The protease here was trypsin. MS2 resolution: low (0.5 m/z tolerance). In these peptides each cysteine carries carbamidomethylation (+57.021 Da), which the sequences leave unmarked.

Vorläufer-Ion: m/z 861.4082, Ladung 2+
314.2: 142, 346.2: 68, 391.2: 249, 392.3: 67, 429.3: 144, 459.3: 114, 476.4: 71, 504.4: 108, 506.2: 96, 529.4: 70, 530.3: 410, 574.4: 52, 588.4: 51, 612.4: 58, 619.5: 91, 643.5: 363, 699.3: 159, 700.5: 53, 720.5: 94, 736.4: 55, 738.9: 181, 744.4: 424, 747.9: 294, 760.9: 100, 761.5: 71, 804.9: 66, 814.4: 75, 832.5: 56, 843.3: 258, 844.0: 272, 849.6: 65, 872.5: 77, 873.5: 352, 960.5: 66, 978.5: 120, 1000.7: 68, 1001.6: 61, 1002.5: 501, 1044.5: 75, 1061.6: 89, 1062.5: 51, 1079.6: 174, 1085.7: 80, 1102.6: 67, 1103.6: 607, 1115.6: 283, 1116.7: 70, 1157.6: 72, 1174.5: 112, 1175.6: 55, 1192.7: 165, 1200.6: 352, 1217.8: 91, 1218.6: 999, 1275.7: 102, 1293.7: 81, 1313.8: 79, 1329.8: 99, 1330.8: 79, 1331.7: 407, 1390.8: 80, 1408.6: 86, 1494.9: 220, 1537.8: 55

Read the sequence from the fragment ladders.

The 2+ precursor ion, m/z 861.4082, has neutral mass 1720.802 Da.

Starting from water plus a proton (19.018), the y series reads from the C-terminus:
y 314.2: +295.2 = an unread stretch
y 429.3: +115.1 = D
y 530.3: +101.0 = T
y 643.5: +113.2 = L/I
y 744.4: +100.9 = T
y 873.5: +129.1 = E
y 1002.5: +129.0 = E
y 1103.6: +101.1 = T
y 1218.6: +115.0 = D
y 1331.7: +113.1 = L/I
y 1494.9: +163.2 = Y
From the last y ion up to MH+: 226.9 = tentatively A + R, or K/Q + V, or L/I + N, order unknown

b ladder, read from the N-terminal end, beginning with a proton (1.007):
b 391.2: +390.2 = an unread stretch
b 504.4: +113.2 = L/I
b 619.5: +115.1 = D
b 720.5: +101.0 = T
b 849.6: +129.1 = E
b 978.5: +128.9 = E
b 1079.6: +101.1 = T
b 1192.7: +113.1 = L/I
b 1293.7: +101.0 = T
b 1537.8: +244.1 = tentatively D + E, or F + P, or L/I + M, or M(+15.99) + P, order unknown
Step from the last b ion to MH+ less water: 166.0 = an unread stretch

b 1537.8 plus y 314.2 differs from the neutral mass plus two protons by 129.2 = E

That gives <226.9>YLDTEETLTDE<166.0>; these steps do not settle the rest. Any L could be I.

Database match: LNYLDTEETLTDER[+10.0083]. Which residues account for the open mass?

- LN: calculated 227.127, observed 226.9
- R[+10.0083]: calculated 166.109, observed 166.0
Whole peptide: calculated 1720.803 Da, measured 1720.802.

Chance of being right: 0.99
Marked peaks: y2 = 314.2, b3 = 391.2, b3 isotope = 392.3, y3 = 429.3, a4 = 476.4, b4 = 504.4, y4 = 530.3, b5 = 619.5, y5 = 643.5, b6 = 720.5, y12-H2O++ = 738.9, y6 = 744.4, y12++ = 747.9, y13++ = 804.9, b7-NH3 = 832.5, b7 = 849.6, y7 = 873.5, b8-H2O = 960.5, b8 = 978.5, y8 = 1002.5, b9-H2O = 1061.6, b9 = 1079.6, y9-H2O = 1085.7, y9 = 1103.6, b10 = 1192.7, y10 = 1218.6, b11-H2O = 1275.7, b11 = 1293.7, y11-H2O = 1313.8, y11 = 1331.7, b12-H2O = 1390.8, y12 = 1494.9, b13 = 1537.8